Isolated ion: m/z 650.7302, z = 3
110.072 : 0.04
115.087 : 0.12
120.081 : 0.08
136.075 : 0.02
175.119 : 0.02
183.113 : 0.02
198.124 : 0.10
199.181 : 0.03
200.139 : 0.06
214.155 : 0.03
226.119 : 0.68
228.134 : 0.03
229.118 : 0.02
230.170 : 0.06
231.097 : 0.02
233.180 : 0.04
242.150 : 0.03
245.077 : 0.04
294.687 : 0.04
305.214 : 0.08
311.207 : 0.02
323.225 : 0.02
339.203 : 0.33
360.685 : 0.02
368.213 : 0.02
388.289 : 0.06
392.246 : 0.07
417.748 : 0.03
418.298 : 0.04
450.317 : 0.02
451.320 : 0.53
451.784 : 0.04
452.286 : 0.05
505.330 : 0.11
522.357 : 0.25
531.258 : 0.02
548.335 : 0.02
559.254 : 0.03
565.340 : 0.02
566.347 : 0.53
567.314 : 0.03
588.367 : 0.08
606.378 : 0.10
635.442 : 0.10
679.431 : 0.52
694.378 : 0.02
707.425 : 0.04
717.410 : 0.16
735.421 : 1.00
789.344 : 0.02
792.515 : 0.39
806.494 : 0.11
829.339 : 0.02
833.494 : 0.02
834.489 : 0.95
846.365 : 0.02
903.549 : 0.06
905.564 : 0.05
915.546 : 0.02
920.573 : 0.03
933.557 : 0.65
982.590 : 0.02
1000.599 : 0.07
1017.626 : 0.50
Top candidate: (+304.21)-SLTEVVPQLLDK(+304.21) [0.99]
Theoretical neutral mass: 1949.1694 Da
Mass error: -0.3 ppm
Explained intensity: 84%
Cleavages seen: 11 of 11
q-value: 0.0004
Species: Python bivittatus
Order taken from the database: none
Matched peaks:
110.072 : 0.04 <?>
115.087 : 0.12 <?>
120.081 : 0.08 <?>
136.075 : 0.02 <?>
175.119 : 0.02 <?>
183.113 : 0.02 <?>
198.124 : 0.10 <int. PQ-CO>
199.181 : 0.03 <?>
200.139 : 0.06 <?>
214.155 : 0.03 <int. QL-CO>
226.119 : 0.68 <int. PQ>
228.134 : 0.03 <?>
229.118 : 0.02 <int. EV>
230.170 : 0.06 <?>
231.097 : 0.02 <int. TE>
233.180 : 0.04 <?>
242.150 : 0.03 <int. QL>
245.077 : 0.04 <?>
294.687 : 0.04 <?>
305.214 : 0.08 <cleaved tag>
311.207 : 0.02 <?>
323.225 : 0.02 <?>
339.203 : 0.33 <int. PQL>
360.685 : 0.02 <?>
368.213 : 0.02 <?>
388.289 : 0.06 <?>
392.246 : 0.07 <b1>
417.748 : 0.03 <?>
418.298 : 0.04 <?>
450.317 : 0.02 <?>
451.320 : 0.53 <y1>
451.784 : 0.04 <y5-H2O++>
452.286 : 0.05 <int. PQLL>
505.330 : 0.11 <b2>
522.357 : 0.25 <?>
531.258 : 0.02 <?>
548.335 : 0.02 <y2-H2O>
559.254 : 0.03 <?>
565.340 : 0.02 <?>
566.347 : 0.53 <y2>
567.314 : 0.03 <int. PQLLD>
588.367 : 0.08 <b3-H2O>
606.378 : 0.10 <b3>
635.442 : 0.10 <?>
679.431 : 0.52 <y3>
694.378 : 0.02 <?>
707.425 : 0.04 <a4>
717.410 : 0.16 <b4-H2O>
735.421 : 1.00 <b4>
789.344 : 0.02 <?>
792.515 : 0.39 <y4>
806.494 : 0.11 <a5>
829.339 : 0.02 <?>
833.494 : 0.02 <?>
834.489 : 0.95 <b5>
846.365 : 0.02 <?>
903.549 : 0.06 <y5-NH3>
905.564 : 0.05 <a6>
915.546 : 0.02 <b6-H2O>
920.573 : 0.03 <y5>
933.557 : 0.65 <b6>
982.590 : 0.02 <?>
1000.599 : 0.07 <y6-NH3>
1017.626 : 0.50 <y6>

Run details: The sample under study is from Python bivittatus. Recorded for this sample: material: heart ventricle tissue; mixed: pooled feeding timepoints (TMT multiplex). Protein cleavage by trypsin. For these measurements the instrument was Q Exactive HF-X. The software merged each recognised isotope cluster into one peak at charge 1.